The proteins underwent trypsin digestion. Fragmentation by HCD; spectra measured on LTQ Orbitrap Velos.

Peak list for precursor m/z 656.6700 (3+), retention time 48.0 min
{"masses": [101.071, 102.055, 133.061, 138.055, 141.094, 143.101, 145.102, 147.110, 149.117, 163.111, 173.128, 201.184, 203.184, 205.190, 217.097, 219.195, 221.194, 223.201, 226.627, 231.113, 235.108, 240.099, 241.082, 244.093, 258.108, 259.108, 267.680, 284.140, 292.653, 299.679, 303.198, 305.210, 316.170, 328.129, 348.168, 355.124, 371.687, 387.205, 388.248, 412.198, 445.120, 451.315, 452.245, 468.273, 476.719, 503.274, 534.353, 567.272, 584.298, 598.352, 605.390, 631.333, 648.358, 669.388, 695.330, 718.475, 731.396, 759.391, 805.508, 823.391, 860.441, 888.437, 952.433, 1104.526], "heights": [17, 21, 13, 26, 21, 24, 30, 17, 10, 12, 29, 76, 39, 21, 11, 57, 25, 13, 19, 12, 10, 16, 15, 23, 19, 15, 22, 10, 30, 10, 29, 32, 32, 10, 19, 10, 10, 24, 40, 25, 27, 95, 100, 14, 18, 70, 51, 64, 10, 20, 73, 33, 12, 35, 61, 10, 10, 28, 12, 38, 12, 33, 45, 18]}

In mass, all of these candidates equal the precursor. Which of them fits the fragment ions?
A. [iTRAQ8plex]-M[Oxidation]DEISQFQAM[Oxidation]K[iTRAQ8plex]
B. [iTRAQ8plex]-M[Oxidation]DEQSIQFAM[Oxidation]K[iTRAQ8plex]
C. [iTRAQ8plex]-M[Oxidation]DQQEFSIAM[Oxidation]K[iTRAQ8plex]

Best fit: C
b and y ions matched in the spectrum: 6 for A, 6 for B and 9 for C.

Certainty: confident
Fragment matches: 101.071 (immonium Q) | 102.055 (immonium E) | 267.680 (y2-CH4SO++) | 299.679 (y2++) | 305.210 (cleaved tag) | 451.315 (y1) | 452.245 (b1) | 503.274 (b2-CH4SO) | 534.353 (y2-CH4SO) | 567.272 (b2) | 598.352 (y2) | 605.390 (y3-CH4SO) | 631.333 (b3-CH4SO) | 669.388 (y3) | 695.330 (b3) | 718.475 (y4-CH4SO) | 759.391 (b4-CH4SO) | 805.508 (y5-CH4SO) | 823.391 (b4) | 888.437 (b5-CH4SO) | 952.433 (b5)